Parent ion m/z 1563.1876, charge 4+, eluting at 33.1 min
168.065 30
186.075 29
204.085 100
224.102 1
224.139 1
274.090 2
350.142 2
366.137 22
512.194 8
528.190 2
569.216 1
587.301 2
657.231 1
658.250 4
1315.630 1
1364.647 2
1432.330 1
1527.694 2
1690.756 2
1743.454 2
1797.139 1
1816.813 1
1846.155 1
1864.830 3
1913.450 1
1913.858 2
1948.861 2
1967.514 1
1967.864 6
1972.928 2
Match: unidentified
Observed mass: 6248.721 Da

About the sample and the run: The protein sample was treated with trypsin for digestion. Fragmentation = HCD.